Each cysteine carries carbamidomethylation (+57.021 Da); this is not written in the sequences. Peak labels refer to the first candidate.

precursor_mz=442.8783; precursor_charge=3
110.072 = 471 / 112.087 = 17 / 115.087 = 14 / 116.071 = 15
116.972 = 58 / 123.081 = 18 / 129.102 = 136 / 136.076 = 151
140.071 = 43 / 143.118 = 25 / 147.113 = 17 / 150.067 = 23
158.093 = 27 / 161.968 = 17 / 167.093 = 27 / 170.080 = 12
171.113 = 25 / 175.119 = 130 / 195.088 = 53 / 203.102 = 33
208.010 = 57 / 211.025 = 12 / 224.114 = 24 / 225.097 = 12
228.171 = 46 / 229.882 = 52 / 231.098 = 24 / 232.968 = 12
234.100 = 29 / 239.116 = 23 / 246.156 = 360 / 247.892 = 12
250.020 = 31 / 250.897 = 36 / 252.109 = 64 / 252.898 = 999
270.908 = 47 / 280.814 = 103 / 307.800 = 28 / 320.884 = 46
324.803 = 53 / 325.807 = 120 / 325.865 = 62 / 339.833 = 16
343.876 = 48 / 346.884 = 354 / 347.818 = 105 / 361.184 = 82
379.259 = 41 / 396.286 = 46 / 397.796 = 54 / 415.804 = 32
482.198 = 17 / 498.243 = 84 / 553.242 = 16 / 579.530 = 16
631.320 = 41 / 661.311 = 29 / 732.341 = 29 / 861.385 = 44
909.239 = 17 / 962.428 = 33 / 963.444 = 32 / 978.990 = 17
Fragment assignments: 175.119 y_1 +R, 246.156 y_2 +A, 361.184 y_3 +D, 498.243 y_4 +H, 661.311 y_5 +Y, 732.341 y_6 +A, 861.385 y_7 +E, 962.428 y_8 +T, 171.113 b_2 +LG, 158.093 y_1-NH3, 143.118 a_2, 252.109 internal GGH, 110.072 immonium H, 112.087 immonium R-NH3, 136.076 immonium Y
Best hit: LGGHTEAYHDAR - 99%
Precursor error: +1.4 ppm | Matched intensity: 33% | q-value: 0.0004 | Neutral mass: 1325.613 Da | Order not fixed by the main ion series: L1-G2, G3-H4

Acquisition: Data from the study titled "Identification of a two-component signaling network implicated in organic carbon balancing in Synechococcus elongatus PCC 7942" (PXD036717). This one is from Synechococcus elongatus PCC 7942 = FACHB-805. Recorded for this sample: strain: PCC 7942; material: cells; genotype: sucrose export strain (CscB-SPS); extract: streptavidin-enriched biotinylated proteins; comparison: CikB-APEX2 bait versus parent strain without fusion. Protease: trypsin. MS/MS acquired on Q Exactive. Note that fragments of known charge are reported as if singly charged.